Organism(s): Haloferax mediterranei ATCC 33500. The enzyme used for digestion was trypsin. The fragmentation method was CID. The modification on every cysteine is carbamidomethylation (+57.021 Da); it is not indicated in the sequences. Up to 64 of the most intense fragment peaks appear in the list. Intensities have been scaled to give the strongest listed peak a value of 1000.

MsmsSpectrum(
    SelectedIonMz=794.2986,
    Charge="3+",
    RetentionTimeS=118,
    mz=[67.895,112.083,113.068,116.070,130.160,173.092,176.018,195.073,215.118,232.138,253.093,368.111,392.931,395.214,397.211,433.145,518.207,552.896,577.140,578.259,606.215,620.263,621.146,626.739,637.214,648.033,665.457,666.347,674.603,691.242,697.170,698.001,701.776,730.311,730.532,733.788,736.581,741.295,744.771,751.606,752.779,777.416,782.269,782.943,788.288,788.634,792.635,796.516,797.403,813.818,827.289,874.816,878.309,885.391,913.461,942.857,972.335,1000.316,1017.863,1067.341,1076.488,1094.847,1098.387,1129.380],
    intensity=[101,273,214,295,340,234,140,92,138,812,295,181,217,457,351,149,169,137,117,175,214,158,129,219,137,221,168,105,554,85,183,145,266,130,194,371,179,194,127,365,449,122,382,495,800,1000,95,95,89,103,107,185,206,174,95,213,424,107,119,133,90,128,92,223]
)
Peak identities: 788.63: p-NH3+++, 232.14: y2, 788.29: p-H2O+++, 752.78: y13++, 1129.38: b10, 626.74: y11++, 942.86: y17++, 885.39: y8, 620.26: y6, 730.31: y7-H2O, 1017.86: b18++, 1098.39: y10-NH3, 691.24: b12++
Candidates, best first:
#1 [Acetyl]-SDDHHAGDHDHDDHQSGEDGR, fairly confident, 90%
PTMs: acetylation on the N-terminus
Elemental formula: C91H125N35O42
Error: +0.8 ppm
Intensity explained: 30%
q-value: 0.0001
Observed mass: 2379.874 Da
Stretches of unproven order: S1-H4, H5-D8, H9-D10, H11-D12, H14-Q15, S16-E18, G20-R21